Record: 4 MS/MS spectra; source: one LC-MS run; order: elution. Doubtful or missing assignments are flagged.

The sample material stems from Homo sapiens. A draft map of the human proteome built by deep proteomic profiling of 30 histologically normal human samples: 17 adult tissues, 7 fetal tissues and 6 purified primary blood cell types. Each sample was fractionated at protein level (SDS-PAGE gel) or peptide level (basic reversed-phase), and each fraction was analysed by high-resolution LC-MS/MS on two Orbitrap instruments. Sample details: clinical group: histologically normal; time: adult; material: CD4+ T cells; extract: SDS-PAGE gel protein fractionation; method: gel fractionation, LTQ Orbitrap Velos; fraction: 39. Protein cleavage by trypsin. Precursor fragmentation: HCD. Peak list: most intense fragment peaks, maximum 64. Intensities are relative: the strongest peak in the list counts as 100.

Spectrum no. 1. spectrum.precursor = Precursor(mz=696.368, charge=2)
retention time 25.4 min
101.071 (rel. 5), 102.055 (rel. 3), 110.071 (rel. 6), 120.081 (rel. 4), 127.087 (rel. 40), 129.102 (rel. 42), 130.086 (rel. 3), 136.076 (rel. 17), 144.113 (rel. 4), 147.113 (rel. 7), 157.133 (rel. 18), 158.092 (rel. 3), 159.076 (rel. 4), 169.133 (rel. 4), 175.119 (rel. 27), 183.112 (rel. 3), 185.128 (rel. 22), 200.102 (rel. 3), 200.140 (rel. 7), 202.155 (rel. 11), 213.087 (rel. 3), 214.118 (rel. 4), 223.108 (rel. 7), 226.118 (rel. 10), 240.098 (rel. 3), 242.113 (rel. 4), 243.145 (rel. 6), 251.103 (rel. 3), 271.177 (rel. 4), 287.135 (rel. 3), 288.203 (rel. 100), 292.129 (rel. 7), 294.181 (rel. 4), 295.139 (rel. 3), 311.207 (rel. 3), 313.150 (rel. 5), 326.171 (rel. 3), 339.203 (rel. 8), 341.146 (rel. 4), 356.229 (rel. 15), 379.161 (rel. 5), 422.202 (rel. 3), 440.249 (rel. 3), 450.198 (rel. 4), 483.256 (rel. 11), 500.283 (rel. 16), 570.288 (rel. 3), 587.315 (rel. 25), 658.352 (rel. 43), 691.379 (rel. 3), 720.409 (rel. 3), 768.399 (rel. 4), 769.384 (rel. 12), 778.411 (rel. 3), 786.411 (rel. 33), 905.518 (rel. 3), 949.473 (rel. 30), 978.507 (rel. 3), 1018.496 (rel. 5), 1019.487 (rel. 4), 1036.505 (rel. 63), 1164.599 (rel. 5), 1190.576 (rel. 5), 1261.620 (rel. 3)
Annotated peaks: 175.119 is y1, 288.203 is y2, 500.283 is y4, 587.315 is y5, 658.352 is y6, 786.411 is y7, 949.473 is y8, 1036.505 is y9, 1164.599 is y10, 356.229 is b3, 158.092 is y1-17, 271.177 is y2-17, 483.256 is y4-17, 570.288 is y5-17, 768.399 is y7-18, 769.384 is y7-17, 1018.496 is y9-18, 1019.487 is y9-17, 339.203 is b3-17, 129.102 is a1, 200.140 is a2, 159.076 is int(AS), 200.102 is int(QA), 213.087 is int(PD), 223.108 is int(SY-28), 251.103 is int(SY), 287.135 is int(QAS), 292.129 is int(YQ), 326.171 is int(PDL), 379.161 is int(SYQ), 450.198 is int(SYQA), 101.071 is imm. Q, 136.076 is imm. Y
Suggested sequence: [Carbamyl]-IAKSYQASPDLR
Chance of being right: 0.70
Alternatives: IAK[Carbamyl]SYQASPDLR, probability 0.30
The fragments leave the site open.
From protein: Dedicator of cytokinesis protein 8 (DOCK8, Q8NF50) | Neutral mass: 1390.721 Da

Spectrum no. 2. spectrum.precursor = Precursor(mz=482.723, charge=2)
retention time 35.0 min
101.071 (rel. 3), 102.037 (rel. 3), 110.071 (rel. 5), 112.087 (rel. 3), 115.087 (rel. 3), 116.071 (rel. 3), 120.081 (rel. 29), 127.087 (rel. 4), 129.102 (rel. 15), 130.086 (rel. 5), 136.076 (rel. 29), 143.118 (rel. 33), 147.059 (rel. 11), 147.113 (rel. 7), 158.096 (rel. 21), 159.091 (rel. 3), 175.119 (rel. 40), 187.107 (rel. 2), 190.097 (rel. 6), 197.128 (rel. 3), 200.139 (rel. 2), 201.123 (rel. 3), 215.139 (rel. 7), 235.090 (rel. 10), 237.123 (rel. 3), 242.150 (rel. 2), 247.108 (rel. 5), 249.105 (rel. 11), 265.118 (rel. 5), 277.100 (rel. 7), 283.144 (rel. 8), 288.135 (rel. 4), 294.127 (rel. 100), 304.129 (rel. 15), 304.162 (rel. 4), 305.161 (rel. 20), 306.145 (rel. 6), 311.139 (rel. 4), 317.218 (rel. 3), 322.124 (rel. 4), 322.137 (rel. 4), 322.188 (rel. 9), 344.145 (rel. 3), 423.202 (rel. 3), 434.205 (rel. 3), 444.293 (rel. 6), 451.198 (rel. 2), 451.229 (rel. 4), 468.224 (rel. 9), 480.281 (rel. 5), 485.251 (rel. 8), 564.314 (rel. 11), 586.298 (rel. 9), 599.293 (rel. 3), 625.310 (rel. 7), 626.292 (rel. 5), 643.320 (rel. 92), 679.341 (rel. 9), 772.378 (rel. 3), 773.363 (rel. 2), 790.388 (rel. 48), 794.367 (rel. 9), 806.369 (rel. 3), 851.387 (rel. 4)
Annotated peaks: 175.119 is y1, 322.188 is y2, 485.251 is y3, 586.298 is y4, 643.320 is y5, 790.388 is y6, 322.124 is b2, 305.161 is y2-17, 468.224 is y3-17, 625.310 is y5-18, 626.292 is y5-17, 772.378 is y6-18, 773.363 is y6-17, 147.059 is a1, 294.127 is a2, 237.123 is int(TY-28), 247.108 is int(TY-18), 265.118 is int(TY), 283.144 is int(YF-28), 288.135 is int(FGT-18), 304.129 is int(GTY-18), 306.145 is int(FGT), 311.139 is int(YF), 322.137 is int(GTY), 112.087 is imm. R-17, 120.081 is imm. F, 136.076 is imm. Y
Suggested sequence: [Carbamyl]-MFGTYFR
Chance of being right: 0.99
Matched intensity: 68% | Neutral mass: 963.431 Da

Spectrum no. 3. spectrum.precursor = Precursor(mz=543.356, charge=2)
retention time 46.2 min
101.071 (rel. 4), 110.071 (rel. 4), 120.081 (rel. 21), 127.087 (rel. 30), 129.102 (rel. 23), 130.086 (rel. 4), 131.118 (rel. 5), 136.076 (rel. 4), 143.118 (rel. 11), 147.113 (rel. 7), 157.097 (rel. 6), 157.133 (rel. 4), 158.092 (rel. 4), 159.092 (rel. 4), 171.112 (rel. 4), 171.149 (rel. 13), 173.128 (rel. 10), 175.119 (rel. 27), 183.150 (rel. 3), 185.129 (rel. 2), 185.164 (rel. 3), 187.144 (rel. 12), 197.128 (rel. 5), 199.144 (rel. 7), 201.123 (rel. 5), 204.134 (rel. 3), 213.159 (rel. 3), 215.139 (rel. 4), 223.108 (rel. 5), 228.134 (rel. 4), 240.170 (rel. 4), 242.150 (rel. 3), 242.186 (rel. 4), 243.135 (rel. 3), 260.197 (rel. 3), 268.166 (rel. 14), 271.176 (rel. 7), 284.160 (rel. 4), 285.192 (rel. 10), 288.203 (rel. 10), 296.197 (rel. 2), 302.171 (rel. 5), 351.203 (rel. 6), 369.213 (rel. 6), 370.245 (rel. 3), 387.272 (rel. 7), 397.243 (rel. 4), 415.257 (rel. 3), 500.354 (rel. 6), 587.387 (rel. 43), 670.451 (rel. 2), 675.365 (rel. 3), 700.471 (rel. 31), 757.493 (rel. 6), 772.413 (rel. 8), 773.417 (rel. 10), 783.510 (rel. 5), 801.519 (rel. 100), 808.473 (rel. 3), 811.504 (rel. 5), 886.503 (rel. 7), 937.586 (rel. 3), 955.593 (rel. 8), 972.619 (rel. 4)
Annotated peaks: 175.119 is y1, 288.203 is y2, 387.272 is y3, 500.354 is y4, 587.387 is y5, 700.471 is y6, 801.519 is y7, 157.097 is b1, 285.192 is b2, 158.092 is y1-17, 271.176 is y2-17, 370.245 is y3-17, 783.510 is y7-18, 268.166 is b2-17, 369.213 is b3-17, 129.102 is a1, 173.128 is int(IS-28), 185.164 is int(LV-28), 187.144 is int(TI-28), 197.128 is int(TI-18), 201.123 is int(IS), 213.159 is int(LV), 215.139 is int(TI), 284.160 is int(TIS-18), 302.171 is int(TIS), 415.257 is int(TISL)
Suggested sequence: [Carbamyl]-LKTISLVIR
Chance of being right: 0.95
Alternatives: LK[Carbamyl]TISLVIR, probability 0.05
The fragments leave the site open.
Matched intensity: 61% | From protein: Plectin (PLEC, Q15149) | Neutral mass: 1084.697 Da

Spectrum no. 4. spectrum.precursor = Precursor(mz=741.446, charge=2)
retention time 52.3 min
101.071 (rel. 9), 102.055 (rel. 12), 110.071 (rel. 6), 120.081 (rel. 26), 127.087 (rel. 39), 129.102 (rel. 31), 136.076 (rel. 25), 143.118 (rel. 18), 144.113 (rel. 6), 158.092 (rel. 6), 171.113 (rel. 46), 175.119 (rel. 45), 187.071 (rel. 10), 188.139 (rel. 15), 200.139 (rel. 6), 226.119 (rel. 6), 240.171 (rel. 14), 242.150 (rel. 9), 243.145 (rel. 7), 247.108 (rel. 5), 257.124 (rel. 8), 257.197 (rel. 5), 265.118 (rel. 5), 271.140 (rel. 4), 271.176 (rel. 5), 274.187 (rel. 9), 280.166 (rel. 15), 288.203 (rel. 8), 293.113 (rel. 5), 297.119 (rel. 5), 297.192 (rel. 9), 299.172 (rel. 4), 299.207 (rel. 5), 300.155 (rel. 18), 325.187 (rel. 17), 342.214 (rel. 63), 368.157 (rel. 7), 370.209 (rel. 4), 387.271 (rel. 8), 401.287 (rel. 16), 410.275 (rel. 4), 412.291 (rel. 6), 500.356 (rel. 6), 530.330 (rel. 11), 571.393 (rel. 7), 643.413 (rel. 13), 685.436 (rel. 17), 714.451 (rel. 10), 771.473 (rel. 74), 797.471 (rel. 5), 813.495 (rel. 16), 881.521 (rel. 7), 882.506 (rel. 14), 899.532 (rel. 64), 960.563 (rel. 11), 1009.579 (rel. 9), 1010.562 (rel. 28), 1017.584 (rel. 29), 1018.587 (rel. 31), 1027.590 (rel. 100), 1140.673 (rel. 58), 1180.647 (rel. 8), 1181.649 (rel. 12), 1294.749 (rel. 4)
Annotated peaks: 175.119 is y1, 288.203 is y2, 401.287 is y3, 530.330 is y4, 643.413 is y5, 714.451 is y6, 771.473 is y7, 899.532 is y8, 1027.590 is y9, 1140.673 is y10, 342.214 is b3, 158.092 is y1-17, 271.176 is y2-17, 881.521 is y8-18, 882.506 is y8-17, 1009.579 is y9-18, 1010.562 is y9-17, 325.187 is b3-17, 200.139 is int(AK), 242.150 is int(IQ), 257.124 is int(QQ), 370.209 is int(IQQ), 101.071 is imm. Q, 102.055 is imm. E
Suggested sequence: [Carbamyl]-VAKIQQGALELLR
Chance of being right: 0.85
Alternatives: VAK[Carbamyl]IQQGALELLR, probability 0.15
The fragments leave the site open.
Matched intensity: 54% | From protein: Nuclear pore complex protein Nup205 (NUP205, Q92621) | Neutral mass: 1480.877 Da